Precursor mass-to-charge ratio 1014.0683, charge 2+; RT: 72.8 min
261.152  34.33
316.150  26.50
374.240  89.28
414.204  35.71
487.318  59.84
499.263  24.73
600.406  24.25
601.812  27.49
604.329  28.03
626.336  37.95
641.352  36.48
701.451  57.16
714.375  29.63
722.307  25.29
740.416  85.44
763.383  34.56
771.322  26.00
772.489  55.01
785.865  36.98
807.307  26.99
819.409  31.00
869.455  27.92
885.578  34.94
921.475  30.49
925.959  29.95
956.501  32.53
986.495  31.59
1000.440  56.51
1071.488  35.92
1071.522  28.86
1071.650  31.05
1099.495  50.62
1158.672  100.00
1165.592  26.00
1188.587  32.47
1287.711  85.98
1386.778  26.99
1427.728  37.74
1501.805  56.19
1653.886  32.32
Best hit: LIVAEDVESDALATLILNK (prob. 99%)
Theoretical neutral mass: 2026.1198 Da; Precursor error: +1.1 ppm; Matched intensity: 59%; Bonds covered: 13 of 18; Termini: one end was not made by the enzyme
Annotation:
y11: 1158.672
y3: 374.240
y12: 1287.711
b7: 740.416
y4: 487.318
y6: 701.451
y14: 1501.805
y7: 772.489
b14: 1427.728
b6: 641.352
y8: 885.578
y2: 261.152
b9: 956.501
b16: 1653.886
y10: 1071.650
b10: 1071.522
b8: 869.455
y13: 1386.778
VES internal: 316.150
y5: 600.406

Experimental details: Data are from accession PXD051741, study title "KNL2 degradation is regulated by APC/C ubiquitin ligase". The sample was sourced from Arabidopsis thaliana. Experimental condition: extract: IgG bead affinity purification, in-gel tryptic digest. Cleaved with trypsin. Instrument of acquisition: maXis.